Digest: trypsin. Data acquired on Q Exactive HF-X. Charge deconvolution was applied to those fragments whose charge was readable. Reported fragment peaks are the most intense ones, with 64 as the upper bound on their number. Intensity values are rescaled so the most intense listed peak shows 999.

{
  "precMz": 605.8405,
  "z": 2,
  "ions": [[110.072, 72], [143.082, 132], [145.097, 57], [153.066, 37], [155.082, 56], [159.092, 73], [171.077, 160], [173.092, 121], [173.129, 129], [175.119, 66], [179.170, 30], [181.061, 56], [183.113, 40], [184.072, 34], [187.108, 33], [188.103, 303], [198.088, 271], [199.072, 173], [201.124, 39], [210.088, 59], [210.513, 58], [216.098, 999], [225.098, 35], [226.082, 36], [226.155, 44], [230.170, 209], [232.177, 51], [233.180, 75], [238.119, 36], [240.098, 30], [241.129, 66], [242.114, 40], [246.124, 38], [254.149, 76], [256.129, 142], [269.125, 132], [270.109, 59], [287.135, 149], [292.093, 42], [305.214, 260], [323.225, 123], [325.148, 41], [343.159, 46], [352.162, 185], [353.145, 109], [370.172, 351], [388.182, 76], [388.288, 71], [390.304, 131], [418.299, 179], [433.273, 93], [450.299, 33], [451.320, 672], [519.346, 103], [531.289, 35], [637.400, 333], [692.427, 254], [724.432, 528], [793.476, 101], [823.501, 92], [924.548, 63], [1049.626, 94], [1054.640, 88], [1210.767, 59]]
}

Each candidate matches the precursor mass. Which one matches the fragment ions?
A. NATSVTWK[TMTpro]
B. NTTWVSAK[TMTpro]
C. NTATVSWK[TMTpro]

Answer: C
Per candidate, the matched b and y ions number 4 for A, 2 for B and 8 for C.

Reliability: 99%
Peak identities: 145.097 -> int(TA-CO), 155.082 -> int(TA-H2O), 159.092 -> imm(W), 173.092 -> int(TA), 173.129 -> int(TV-CO), 183.113 -> int(TV-H2O), 187.108 -> int(VS), 188.103 -> a2, 198.088 -> b2-H2O, 199.072 -> b2-NH3, 201.124 -> int(TV), 216.098 -> b2, 269.125 -> b3-H2O, 270.109 -> b3-NH3, 287.135 -> b3, 305.214 -> whole tag, 370.172 -> b4-H2O, 388.182 -> b4, 451.320 -> y1, 637.400 -> y2, 724.432 -> y3, 823.501 -> y4, 924.548 -> y5